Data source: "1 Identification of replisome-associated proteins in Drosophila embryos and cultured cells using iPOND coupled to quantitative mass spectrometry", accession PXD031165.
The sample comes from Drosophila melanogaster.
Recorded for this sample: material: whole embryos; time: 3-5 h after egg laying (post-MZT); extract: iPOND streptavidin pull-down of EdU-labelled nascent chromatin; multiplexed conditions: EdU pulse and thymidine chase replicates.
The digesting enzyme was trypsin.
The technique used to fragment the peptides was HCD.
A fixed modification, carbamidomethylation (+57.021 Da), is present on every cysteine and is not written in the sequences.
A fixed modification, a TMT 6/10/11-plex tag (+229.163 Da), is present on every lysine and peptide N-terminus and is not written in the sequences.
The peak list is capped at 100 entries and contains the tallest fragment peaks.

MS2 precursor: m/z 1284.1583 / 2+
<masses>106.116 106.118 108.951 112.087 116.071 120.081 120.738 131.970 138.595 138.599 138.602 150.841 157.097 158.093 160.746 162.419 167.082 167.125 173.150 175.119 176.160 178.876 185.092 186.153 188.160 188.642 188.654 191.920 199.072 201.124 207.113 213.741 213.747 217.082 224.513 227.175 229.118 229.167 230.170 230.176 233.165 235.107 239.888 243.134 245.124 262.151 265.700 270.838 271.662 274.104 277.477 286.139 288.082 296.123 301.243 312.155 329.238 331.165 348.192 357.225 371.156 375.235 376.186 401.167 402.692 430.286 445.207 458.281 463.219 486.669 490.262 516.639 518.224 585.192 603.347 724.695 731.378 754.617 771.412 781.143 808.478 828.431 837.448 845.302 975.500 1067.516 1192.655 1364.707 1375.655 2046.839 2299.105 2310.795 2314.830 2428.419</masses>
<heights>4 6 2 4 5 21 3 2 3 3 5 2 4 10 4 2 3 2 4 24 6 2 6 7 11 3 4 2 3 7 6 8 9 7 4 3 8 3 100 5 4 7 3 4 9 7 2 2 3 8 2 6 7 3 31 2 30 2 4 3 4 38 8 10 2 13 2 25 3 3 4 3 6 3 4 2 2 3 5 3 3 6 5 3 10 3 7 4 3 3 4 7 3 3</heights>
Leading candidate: VEPSEGFIDGDLIESFLDLSR (confidence 0.99)
PTMs: only the fixed ones | Calculated mass: 2566.3006 Da | Share of listed intensity explained: 63% | Bond coverage: 13 of 20 | Protein: DNA damage-binding protein 1 (pic, Q9XYZ5) | Location: 1083-1103 | Residues the ladder does not order: P3-E5, I8-D9, G10-D11, L12-E14, S15-F16
Annotated peaks: {"tag ion": 230.170, "y3": 375.235, "a1": 301.243, "b1": 329.238, "b2": 458.281, "y1": 175.119, "imm. F": 120.081, "a2": 430.286, "int. IDGD": 401.167, "b7": 975.500, "y1-NH3": 158.093, "y2-NH3": 245.124, "int. FID": 376.186, "int. SEG": 274.104, "y2": 262.151, "y10": 1192.655, "int. DGD": 288.082, "int. IDG": 286.139, "int. PSEGF": 518.224, "b6": 828.431, "b5": 771.412, "y7": 837.448, "imm. R-NH3": 112.087, "y12": 1364.707, "int. SFL": 348.192, "int. PSEG": 371.156, "y4": 490.262, "y5": 603.347, "int. SFLD": 463.219, "y3-H2O": 357.225, "b11": 1375.655}